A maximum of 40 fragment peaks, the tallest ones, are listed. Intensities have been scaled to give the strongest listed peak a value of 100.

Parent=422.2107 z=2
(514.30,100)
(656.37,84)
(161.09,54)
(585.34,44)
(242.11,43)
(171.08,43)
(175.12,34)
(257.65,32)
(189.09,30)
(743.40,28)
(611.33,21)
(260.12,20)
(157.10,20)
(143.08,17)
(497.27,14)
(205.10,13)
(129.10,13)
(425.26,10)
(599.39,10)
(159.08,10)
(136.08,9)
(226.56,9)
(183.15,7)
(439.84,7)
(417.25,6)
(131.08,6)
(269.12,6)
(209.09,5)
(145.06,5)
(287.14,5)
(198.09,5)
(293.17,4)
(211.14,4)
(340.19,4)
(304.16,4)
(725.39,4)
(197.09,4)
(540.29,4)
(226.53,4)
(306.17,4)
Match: TMADHLR, strong, 90%
Elemental formula: C34H58N12O11S; Calculated monoisotopic mass: 842.4069 Da; Matched intensity: 12%; Bond coverage: 4 of 6; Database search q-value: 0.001
Fragment ions: y1 at 175.12; a2 at 205.10; y5++ at 306.17; y3 at 425.26; y4 at 540.29; y5 at 611.33
Further peaks fit a co-eluting peptide: TSAAPIER (2+, m/z 422.73): b2 at 189.09; b3 at 260.12; y2 at 304.16; y3 at 417.25; y4 at 514.30; y5 at 585.34; y6 at 656.37; y7 at 743.40

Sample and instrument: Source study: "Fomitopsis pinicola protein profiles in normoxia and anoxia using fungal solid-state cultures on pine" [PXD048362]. organism=Fomitopsis pinicola. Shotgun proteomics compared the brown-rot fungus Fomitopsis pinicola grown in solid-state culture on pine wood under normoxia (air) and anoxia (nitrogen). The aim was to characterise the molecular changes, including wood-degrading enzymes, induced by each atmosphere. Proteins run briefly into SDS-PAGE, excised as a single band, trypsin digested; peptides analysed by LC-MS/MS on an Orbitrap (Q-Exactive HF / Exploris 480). Digestion: trypsin. The instrument used was Orbitrap Exploris 480.